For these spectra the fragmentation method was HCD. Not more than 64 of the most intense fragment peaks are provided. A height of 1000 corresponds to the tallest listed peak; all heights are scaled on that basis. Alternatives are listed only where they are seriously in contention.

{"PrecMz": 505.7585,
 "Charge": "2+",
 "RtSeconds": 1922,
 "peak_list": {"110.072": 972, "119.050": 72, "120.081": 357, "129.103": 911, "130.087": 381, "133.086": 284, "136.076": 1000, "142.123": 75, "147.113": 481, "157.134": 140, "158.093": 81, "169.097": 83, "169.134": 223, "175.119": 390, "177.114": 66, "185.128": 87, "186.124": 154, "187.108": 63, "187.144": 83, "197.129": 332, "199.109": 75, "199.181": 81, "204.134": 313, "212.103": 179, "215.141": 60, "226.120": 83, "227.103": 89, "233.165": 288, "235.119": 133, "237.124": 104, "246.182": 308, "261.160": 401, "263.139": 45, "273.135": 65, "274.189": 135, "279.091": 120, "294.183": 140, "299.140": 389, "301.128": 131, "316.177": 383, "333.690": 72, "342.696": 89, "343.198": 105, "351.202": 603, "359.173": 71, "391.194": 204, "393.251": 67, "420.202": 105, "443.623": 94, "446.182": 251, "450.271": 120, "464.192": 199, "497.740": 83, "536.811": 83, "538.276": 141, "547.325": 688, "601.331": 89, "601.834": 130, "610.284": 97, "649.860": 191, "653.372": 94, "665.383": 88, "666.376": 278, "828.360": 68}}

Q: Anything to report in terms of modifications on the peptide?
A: None to report.

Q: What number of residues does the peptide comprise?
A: 8 residues.

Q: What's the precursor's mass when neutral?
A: 1009.502 Da, calculated as (m/z − 1.00728) × 2.

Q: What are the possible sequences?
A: YYHPVFGK (99%)

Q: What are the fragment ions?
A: 147.113 y1, 204.134 y2, 351.202 y3, 450.271 y4, 547.325 y5, 342.696 y6²⁺, 464.192 b3, 129.103 y1-H2O, 130.087 y1-NH3, 186.124 y2-H2O, 187.108 y2-NH3, 446.182 b3-H2O, 299.140 a2, 169.134 int PV-CO, 197.129 int PV, 235.119 int HP, 273.135 int YH-CO, 301.128 int YH, 110.072 immonium H, 120.081 immonium F, 136.076 immonium Y

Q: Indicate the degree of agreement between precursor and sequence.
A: m/z calculated: 505.7584. Resulting error: +0.3 ppm.